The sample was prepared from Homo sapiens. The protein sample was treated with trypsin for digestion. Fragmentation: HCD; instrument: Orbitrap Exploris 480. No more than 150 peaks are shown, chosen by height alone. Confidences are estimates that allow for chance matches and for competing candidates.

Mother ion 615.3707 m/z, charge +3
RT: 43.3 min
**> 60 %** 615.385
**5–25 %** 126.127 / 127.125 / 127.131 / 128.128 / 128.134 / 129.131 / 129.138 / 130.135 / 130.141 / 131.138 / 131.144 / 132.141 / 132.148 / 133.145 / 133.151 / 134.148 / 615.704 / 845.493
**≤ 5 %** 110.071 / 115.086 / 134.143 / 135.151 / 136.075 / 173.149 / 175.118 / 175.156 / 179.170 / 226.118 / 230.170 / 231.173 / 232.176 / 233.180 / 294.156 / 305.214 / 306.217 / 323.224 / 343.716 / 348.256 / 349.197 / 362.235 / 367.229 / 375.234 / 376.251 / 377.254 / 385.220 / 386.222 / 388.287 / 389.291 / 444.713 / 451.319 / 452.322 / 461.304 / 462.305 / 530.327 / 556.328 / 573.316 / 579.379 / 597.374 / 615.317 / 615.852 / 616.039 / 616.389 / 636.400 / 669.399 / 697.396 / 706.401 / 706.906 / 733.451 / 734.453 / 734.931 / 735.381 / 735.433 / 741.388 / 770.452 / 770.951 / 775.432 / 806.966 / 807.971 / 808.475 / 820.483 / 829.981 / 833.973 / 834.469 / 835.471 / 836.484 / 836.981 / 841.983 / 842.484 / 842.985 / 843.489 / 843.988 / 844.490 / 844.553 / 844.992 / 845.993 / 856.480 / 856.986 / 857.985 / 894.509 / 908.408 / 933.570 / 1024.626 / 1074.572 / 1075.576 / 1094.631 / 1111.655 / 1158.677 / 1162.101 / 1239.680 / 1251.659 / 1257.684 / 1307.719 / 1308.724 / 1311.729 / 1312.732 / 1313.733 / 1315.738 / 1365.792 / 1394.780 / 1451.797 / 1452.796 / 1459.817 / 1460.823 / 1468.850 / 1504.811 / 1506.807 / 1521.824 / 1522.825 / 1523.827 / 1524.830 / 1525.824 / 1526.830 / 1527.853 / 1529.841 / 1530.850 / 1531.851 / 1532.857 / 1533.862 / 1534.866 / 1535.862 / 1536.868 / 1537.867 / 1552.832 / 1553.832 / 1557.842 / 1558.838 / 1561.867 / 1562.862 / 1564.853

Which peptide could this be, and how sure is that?
(tmtpro)-APGRPQLSPGQK(tmtpro) - firm, 99%

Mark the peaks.
- 126.127: reporter ion
- 127.125: reporter ion
- 127.131: reporter ion
- 128.128: reporter ion
- 128.134: reporter ion
- 129.131: reporter ion
- 129.138: reporter ion
- 130.135: reporter ion
- 130.141: reporter ion
- 131.138: reporter ion
- 131.144: reporter ion
- 132.141: reporter ion
- 132.148: reporter ion
- 133.145: reporter ion
- 133.151: reporter ion
- 134.143: reporter ion
- 134.148: reporter ion
- 135.151: reporter ion
- 305.214: cleaved tag
- 306.217: cleaved tag M+1
- 343.716: b4 2+
- 348.256: a1
- 367.229: y4 2+
- 376.251: b1
- 377.254: b1 M+1
- 451.319: y1
- 530.327: b3
- 556.328: b8 2+
- 579.379: y2
- 636.400: y3
- 669.399: b4-NH3
- 697.396: b11 2+
- 733.451: y4
- 734.453: y4 M+1
- 734.931: y11 2+
- 735.433: y11 2+ M+1
- 820.483: y5
- 894.509: b6-NH3
- 933.570: y6
- 1024.626: b7
- 1094.631: b8-NH3
- 1111.655: b8
- 1158.677: y8
- 1468.850: y11

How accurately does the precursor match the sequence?
m/z (calc) = 615.3714; error = -1.2 ppm.

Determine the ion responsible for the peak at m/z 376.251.
What appears at m/z 376.251 is b1, namely the first residue (A), charge 1+.

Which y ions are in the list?
y1, y2, y3, y4, y5, y6, y8 and y11.

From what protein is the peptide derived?
Neutrophil cytosol factor 2 (NCF2, P19878), residues 325 to 336.